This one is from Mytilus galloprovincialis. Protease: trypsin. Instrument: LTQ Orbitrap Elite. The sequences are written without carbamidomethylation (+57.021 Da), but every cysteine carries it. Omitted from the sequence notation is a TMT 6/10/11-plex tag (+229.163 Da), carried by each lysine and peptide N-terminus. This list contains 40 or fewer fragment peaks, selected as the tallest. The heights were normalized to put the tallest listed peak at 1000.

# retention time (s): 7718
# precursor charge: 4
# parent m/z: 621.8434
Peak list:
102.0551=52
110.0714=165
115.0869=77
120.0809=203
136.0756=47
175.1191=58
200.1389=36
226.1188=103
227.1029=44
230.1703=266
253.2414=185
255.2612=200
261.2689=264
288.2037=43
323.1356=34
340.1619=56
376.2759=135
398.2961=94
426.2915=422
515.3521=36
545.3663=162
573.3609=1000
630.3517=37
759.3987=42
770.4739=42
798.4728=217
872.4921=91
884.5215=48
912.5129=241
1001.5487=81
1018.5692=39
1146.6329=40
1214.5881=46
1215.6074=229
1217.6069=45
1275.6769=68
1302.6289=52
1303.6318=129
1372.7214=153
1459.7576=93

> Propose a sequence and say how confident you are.
PVFPQNLSPEQEDELRK (0.99)

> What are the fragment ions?
m/z 102.0551: imm E
m/z 120.0809: imm F
m/z 226.1188: internal PQ
m/z 227.1029: internal PE
m/z 230.1703: intact tag
m/z 340.1619: internal PQN
m/z 376.2759: y1+
m/z 398.2961: a2+
m/z 426.2915: b2+
m/z 515.3521: y2-NH3+
m/z 545.3663: a3+
m/z 573.3609: b3+
m/z 770.4739: a5+
m/z 798.4728: b5+
m/z 884.5215: a6+
m/z 912.5129: b6+
m/z 1001.5487: y6-NH3+
m/z 1018.5692: y6+
m/z 1146.6329: y7+
m/z 1275.6769: y8+
m/z 1372.7214: y9+
m/z 1459.7576: y10+

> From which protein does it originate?
Fructose-bisphosphate aldolase (MGAL_10B028849, A0A8B6BVI8), residues 4 to 20.

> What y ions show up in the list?
y1, y6, y7, y8, y9 and y10.